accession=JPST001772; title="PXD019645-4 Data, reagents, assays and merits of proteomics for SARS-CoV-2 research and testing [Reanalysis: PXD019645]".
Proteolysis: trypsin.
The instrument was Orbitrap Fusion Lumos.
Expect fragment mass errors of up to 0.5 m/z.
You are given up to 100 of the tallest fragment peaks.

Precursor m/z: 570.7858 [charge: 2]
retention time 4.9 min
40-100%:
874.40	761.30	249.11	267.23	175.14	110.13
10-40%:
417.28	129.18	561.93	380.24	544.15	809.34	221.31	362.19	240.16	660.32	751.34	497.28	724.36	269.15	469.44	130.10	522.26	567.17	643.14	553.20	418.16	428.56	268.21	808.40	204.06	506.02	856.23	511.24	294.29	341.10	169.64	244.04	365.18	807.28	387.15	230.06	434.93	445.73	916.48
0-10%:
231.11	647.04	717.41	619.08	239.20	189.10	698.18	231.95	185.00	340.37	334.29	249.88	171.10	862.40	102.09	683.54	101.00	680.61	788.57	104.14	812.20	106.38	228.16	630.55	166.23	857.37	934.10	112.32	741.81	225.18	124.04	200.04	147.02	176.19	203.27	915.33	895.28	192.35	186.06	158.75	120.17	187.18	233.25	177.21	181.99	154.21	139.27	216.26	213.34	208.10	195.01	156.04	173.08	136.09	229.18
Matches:
  EHLTQDLER (confidence 99%)
PTMs: none
Formula: C47H77N15O18
Calculated monoisotopic mass: 1139.5571 Da
Bonds covered: 5 of 8
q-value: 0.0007
Precursor neutral mass: 1139.557 Da
Residues whose order the peaks leave open: E1-H2, Q5-D6, L7-E8
Fragment assignments:
874.40: y7
761.30: y6
249.11: b2-18
267.23: b2
175.14: y1
110.13: immonium H
417.28: y3
561.93: p-18(2+)
380.24: b3
362.19: b3-18
660.32: y5
724.36: b6
418.16: y3+i
239.20: a2
102.09: a1